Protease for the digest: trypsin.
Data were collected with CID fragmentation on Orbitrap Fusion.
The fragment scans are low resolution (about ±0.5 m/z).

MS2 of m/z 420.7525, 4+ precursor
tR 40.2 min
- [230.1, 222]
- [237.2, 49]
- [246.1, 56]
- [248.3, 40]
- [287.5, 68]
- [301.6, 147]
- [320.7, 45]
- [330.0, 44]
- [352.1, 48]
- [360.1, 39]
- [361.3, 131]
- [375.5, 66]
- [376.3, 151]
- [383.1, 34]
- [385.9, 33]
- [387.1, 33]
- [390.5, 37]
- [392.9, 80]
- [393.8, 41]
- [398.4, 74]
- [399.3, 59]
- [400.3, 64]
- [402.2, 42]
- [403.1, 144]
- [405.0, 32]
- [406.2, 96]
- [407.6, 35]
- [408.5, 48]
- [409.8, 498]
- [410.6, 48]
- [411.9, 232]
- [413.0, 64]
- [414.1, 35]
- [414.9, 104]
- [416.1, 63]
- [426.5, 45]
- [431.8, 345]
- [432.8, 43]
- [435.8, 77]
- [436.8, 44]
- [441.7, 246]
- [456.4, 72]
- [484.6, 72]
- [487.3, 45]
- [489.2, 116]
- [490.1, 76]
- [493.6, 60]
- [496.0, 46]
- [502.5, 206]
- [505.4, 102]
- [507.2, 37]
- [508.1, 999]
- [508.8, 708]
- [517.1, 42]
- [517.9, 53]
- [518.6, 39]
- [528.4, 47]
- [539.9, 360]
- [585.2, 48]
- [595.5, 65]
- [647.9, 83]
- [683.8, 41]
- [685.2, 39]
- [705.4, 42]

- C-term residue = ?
  Lysine (K)

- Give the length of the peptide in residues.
  Length: 8 residues.

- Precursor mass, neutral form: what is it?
  1678.981 Da, which is the difference m/z − 1.00728 multiplied by 4.

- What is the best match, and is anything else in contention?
  #1 [TMT6plex]-RSETDK[TMT6plex]EK[TMT6plex] 99%

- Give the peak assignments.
  y1: 376.3
y2: 505.4
y3^2: 431.8
y4^2: 489.2
y5^2: 539.9
y7^2: 647.9
b3^2: 301.6
b5^2: 409.8

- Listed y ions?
  y1, y2, y3, y4, y5 and y7.

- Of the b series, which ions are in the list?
  b3 and b5.

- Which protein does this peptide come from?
  Serine/threonine-protein kinase PRP4 homolog (PRP4K, Q13523), residues 316 to 323.

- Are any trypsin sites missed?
  The peptide has 2, after R1 and K6.